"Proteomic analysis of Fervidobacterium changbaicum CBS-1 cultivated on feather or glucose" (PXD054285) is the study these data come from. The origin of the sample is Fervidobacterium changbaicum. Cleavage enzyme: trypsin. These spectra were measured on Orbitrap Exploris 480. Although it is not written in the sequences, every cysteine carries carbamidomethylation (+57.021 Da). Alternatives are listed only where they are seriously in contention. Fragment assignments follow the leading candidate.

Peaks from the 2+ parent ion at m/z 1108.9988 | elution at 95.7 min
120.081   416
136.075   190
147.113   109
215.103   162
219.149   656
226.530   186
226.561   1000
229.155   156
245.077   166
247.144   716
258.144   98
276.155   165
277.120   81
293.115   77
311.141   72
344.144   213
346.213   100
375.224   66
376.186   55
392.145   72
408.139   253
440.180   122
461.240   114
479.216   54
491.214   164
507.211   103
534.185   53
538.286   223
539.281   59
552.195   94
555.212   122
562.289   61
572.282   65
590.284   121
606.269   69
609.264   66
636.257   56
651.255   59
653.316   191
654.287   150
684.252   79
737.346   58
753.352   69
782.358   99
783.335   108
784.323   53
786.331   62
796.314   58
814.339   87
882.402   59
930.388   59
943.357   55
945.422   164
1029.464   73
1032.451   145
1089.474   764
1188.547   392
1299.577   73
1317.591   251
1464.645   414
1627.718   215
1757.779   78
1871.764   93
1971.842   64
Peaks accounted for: y1 147.113, y2 276.155, y3 375.224, y4 538.286, y5 653.316, y6 782.358, y7 945.422, y8 1032.451, y9 1089.474, y10 1188.547, y11 1317.591, y12 1464.645, y13 1627.718, b2 247.144, b3 346.213, b4 461.240, b5 590.284, b6 753.352, b8 1029.464, y2-H2O 258.144, y11-H2O 1299.577, b7-H2O 882.402, a2 219.149, a5 562.289, int VD 215.103, int DE 245.077, int FE 277.120, int EY 293.115, int YF 311.141, int VDE 344.144, int FEV 376.186, int DEY 408.139, int EYF 440.180, int VDEY 507.211, int DEYF 555.212, imm(F) 120.081, imm(Y) 136.075
Suggested sequence: FVVDEYFEVGSYEDYVEK (99%)
Chemical formula: C104H141N19O35; Precursor error: -0.3 ppm; Explained intensity: 70%; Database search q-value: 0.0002; From protein: Glycine--tRNA ligase beta subunit (glyS, A0ABX5QR21); Protein positions: 185-202; Taxon: Fervidobacterium changbaicum; Residues the ladder does not order: F1-V2